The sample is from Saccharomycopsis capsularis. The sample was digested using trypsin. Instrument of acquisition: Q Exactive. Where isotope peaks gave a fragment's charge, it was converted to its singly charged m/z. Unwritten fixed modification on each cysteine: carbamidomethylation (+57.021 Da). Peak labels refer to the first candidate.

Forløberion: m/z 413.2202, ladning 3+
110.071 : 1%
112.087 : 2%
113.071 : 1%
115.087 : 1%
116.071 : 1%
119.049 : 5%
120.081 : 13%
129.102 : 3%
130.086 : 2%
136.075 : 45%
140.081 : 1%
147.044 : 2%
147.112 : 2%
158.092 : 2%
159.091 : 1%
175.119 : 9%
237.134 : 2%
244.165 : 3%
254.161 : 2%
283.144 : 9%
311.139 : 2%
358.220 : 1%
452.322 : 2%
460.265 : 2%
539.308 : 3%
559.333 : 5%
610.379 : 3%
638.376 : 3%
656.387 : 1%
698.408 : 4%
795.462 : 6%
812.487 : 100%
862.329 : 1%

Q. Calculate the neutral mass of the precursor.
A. 1236.639 Da, which is the difference m/z − 1.00728 multiplied by 3.

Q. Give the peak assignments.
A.
ion	m/z
y1 +R	175.119
y3 +WV	460.265
y4 +V	559.333
y5^2+ +R	358.220
y6 +P	812.487
b2 +YF	311.139
y1-NH3	158.092
y5-NH3	698.408
y6-NH3	795.462
a2	283.144
int. PR	254.161
int. PRVW	539.308
int. PRVWV	638.376
Imm-R-NH3	112.087
Imm-F	120.081
Imm-Y	136.075
Imm-W	159.091

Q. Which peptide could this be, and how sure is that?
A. YFDPRVWVR, 99%

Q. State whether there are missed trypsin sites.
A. The peptide has 1, after R5.

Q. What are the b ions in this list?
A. b2.

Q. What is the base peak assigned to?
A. You are looking at y6 at m/z 812.487, which corresponds to the last 6 residues (PRVWVR), charge 1+.